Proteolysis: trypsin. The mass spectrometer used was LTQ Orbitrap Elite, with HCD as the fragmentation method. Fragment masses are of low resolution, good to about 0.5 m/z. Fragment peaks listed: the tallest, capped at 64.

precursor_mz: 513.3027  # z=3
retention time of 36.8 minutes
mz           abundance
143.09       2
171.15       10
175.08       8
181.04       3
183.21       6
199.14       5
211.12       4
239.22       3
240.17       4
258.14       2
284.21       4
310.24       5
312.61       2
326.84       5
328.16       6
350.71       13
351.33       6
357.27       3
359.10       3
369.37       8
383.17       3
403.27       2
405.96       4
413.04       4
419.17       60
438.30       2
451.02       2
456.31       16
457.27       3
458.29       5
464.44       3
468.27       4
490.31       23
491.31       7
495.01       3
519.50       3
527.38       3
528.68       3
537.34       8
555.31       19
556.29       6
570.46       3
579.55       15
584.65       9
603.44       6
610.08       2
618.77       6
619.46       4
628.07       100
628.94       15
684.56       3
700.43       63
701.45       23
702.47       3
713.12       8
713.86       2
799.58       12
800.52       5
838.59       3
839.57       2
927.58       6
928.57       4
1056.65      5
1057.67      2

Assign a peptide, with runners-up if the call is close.
LGIPTEKVPISIDR
Probability correct: 0.99
Not ruled out: none found

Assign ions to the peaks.
171.15: b2, 175.08: y1, 284.21: b3, 350.71: y6++, 403.27: y3, 419.17: y11+++, 468.27: b9++, 490.31: y4, 491.31: y4 13C, 579.55: y10++, 603.44: y5, 628.07: y11++, 684.56: y12++, 700.43: y6, 701.45: y6 13C, 713.12: y13++, 799.58: y7, 800.52: y7 13C, 838.59: b8, 839.57: b8 13C, 927.58: y8, 928.57: y8 13C, 1056.65: y9, 1057.67: y9 13C

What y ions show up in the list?
y1, y3, y4, y5, y6, y7, y8, y9, y10, y11, y12 and y13.

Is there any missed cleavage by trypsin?
Yes, 1: after K7.

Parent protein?
3-Oxoacyl-(Acyl-carrier-protein (ACP)) synthase III domain protein (Ccel_1215, B8I0J7, Ruminiclostridium cellulolyticum), residues 271 to 284.